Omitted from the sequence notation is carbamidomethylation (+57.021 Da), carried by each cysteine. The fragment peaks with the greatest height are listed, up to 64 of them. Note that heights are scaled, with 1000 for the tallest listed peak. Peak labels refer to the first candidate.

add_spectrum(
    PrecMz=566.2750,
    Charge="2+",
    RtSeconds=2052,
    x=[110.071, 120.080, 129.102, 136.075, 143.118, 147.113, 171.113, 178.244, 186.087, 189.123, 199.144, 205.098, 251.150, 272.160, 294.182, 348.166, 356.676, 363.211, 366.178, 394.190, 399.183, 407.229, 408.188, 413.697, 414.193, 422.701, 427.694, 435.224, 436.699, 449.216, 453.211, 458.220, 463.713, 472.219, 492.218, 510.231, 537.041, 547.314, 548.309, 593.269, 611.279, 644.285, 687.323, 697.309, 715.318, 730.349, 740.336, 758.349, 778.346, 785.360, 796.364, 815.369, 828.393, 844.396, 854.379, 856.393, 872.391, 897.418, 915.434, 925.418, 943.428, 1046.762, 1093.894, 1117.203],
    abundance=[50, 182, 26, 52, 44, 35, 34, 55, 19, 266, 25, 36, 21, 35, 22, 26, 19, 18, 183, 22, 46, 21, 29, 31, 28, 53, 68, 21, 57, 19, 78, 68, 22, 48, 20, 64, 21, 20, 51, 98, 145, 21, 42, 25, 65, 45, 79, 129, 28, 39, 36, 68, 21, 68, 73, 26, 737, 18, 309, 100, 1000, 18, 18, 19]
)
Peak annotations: 110.071 -> immonium H; 120.080 -> immonium F; 171.113 -> y2-H2O; 186.087 -> int GGA; 189.123 -> y2; 205.098 -> int FG; 251.150 -> int LH; 348.166 -> b3-H2O; 366.178 -> b3; 399.183 -> b8-H2O(2+); 408.188 -> b8(2+); 427.694 -> b9-H2O(2+); 436.699 -> b9(2+); 453.211 -> b4; 472.219 -> b10(2+); 492.218 -> b5-H2O; 510.231 -> b5; 593.269 -> b6-H2O; 611.279 -> b6; 730.349 -> a7; 740.336 -> b7-H2O; 758.349 -> b7; 815.369 -> b8; 844.396 -> a9; 854.379 -> b9-H2O; 872.391 -> b9; 915.434 -> a10; 925.418 -> b10-H2O; 943.428 -> b10
Peptide matches:
1. DLHSGTFGGAVA (prob. 99%)
Modified residues: none | Theoretical neutral mass: 1130.5356 Da | Intensity explained: 79% | Bonds covered: 8 of 11 | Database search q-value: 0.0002 | Neutral mass: 1130.535 Da | Specificity: one end was not made by the enzyme

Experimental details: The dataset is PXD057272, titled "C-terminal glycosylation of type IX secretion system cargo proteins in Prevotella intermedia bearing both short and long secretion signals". This sample is of Prevotella intermedia ATCC 25611 = DSM 20706 origin. Recorded for this sample: strain: ATCC 25611; medium: brain-heart infusion and tryptic soy broth with hemin, vitamin K and cysteine; time: 24 h growth. Proteins were subjected to digestion with trypsin. The instrument used was Orbitrap Fusion Lumos.